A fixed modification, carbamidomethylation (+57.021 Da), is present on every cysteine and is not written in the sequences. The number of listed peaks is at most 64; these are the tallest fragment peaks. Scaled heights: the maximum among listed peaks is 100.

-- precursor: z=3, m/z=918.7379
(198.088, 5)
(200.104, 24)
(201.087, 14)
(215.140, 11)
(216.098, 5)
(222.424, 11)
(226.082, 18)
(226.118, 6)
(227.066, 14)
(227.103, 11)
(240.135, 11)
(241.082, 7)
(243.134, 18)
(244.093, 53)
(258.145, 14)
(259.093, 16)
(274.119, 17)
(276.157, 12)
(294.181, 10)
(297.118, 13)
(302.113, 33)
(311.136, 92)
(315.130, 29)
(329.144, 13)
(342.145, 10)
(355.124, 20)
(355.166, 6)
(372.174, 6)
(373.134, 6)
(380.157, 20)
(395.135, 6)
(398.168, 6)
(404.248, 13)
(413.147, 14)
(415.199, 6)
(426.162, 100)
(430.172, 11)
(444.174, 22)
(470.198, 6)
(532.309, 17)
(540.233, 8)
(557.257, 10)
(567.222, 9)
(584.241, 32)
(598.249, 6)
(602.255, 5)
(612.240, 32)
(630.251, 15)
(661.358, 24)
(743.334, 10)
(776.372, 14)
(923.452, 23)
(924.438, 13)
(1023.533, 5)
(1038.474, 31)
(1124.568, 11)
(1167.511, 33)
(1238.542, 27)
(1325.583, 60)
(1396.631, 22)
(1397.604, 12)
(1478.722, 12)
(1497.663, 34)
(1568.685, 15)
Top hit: EAQDWLEENAATASAEDFDEQKEK, 99%
Modified residues: none | Monoisotopic mass: 2753.1940 Da | Explained intensity: 76% | Backbone bonds with an ion: 18 of 23 | Order taken from the database: E1-A2, E7-A10, E23-K24
Labelled peaks: 200.104 int(AQ), 201.087 b2, 215.140 int(LE-CO), 216.098 int(QD-CO), 241.082 int(EE-H2O), 243.134 int(LE), 244.093 int(QD), 258.145 y2-H2O, 259.093 int(EE), 274.119 int(DW-CO), 276.157 y2, 302.113 int(DW), 311.136 b3-H2O, 315.130 int(AQD), 329.144 b3, 355.124 int(EEN-H2O), 372.174 int(LEE), 373.134 int(EEN), 404.248 y3, 415.199 int(DWL), 426.162 b4-H2O, 430.172 int(QDW), 444.174 b4, 532.309 y4, 602.255 a5, 612.240 b5-H2O, 630.251 b5, 661.358 y5, 743.334 b6, 776.372 y6, 923.452 y7, 1038.474 y8, 1167.511 y9, 1238.542 y10, 1325.583 y11, 1396.631 y12, 1497.663 y13, 1568.685 y14

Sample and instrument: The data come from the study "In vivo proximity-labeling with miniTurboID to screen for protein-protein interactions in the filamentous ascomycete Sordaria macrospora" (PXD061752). Taxonomy: Sordaria macrospora. Recorded for this sample: material: mycelium, biotin affinity-enriched proteins; medium: Biomalt maize medium. Cleavage enzyme: trypsin. Acquisition was done on Q Exactive HF. Processing: isotope clusters collapsed and converted to charge 1; other peaks left as measured.